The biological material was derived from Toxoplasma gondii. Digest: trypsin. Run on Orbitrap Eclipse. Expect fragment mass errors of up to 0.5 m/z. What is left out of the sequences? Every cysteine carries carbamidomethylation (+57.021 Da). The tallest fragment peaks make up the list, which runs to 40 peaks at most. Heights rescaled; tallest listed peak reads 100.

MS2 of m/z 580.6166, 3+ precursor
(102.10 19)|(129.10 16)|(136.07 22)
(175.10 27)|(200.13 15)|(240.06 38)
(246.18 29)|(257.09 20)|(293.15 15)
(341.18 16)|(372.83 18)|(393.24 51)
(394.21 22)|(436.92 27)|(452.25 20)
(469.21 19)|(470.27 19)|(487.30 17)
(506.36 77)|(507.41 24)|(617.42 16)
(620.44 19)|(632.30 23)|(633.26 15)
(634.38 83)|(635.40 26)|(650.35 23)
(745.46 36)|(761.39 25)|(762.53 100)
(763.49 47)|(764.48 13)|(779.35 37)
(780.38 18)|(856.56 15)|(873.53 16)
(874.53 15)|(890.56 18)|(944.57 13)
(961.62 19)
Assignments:
129.10 b2 2+
136.07 imm(Y)
175.10 y1
240.06 b2-NH3
246.18 y2
257.09 b2
341.18 b3-NH3
393.24 y3
469.21 b4-H2O
470.27 b4-NH3
487.30 b4
506.36 y4
507.41 y4 isotope
632.30 b5-H2O
634.38 y5
635.40 y5 isotope
650.35 b5
745.46 y6-NH3
761.39 b6-H2O
762.53 y6
763.49 y6 isotope
779.35 b6
780.38 b6 isotope
873.53 y7-NH3
890.56 y7
944.57 y8-NH3
961.62 y8
Call: QQTEYEAQQQLFAR
Confidence in the match: confident
Mods: none
Chemical formula: C75H114N22O26
Error: +0.3 ppm
Matched intensity: 79%
Protein's organism: Toxoplasma gondii
Measured neutral mass: 1738.828 Da
Order not fixed by the main ion series: T3-E4